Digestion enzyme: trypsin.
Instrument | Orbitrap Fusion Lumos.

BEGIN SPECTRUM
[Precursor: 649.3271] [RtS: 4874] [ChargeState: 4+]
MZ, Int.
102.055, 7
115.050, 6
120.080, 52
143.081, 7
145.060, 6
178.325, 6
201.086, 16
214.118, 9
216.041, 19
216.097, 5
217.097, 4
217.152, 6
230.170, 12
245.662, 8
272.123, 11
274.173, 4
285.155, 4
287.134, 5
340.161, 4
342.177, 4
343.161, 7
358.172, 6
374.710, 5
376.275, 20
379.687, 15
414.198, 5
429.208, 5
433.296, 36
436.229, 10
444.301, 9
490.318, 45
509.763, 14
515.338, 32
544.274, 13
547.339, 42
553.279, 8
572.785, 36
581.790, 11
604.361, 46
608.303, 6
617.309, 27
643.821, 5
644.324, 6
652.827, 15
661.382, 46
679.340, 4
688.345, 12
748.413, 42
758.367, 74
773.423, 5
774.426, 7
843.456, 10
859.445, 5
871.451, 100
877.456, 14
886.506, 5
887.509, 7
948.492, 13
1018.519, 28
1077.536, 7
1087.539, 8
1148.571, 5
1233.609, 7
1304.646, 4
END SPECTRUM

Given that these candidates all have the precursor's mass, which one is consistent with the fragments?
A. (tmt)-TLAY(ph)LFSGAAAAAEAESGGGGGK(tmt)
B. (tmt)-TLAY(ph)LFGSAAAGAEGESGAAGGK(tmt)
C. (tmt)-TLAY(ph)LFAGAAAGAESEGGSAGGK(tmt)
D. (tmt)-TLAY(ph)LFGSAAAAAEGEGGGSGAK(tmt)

(tmt)-TLAY(ph)LFSGAAAAAEAESGGGGGK(tmt), listed as A.

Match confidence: 99%
Labelled peaks: 376.275 = y1; 433.296 = y2; 217.152 = y2^2+; 490.318 = y3; 245.662 = y3^2+; 547.339 = y4; 274.173 = y4^2+; 604.361 = y5; 661.382 = y6; 748.413 = y7; 374.710 = y7^2+; 877.456 = y8; 948.492 = y9; 1077.536 = y10; 1148.571 = y11; 444.301 = b2; 515.338 = b3; 758.367 = b4; 871.451 = b5; 1018.519 = b6; 1233.609 = b9; 1304.646 = b10; 859.445 = y8-H2O; 1087.539 = b7-H2O; 843.456 = a5; 115.050 = int. GG; 143.081 = int. AA; 145.060 = int. SG; 201.086 = int. AE; 214.118 = int. AAA; 216.097 = int. SGA; 272.123 = int. AAE; 285.155 = int. AAAA; 287.134 = int. SGAA; 343.161 = int. AAAE; 102.055 = Imm-E; 120.080 = Imm-F; 216.041 = Imm-Y(ph); 230.170 = whole tag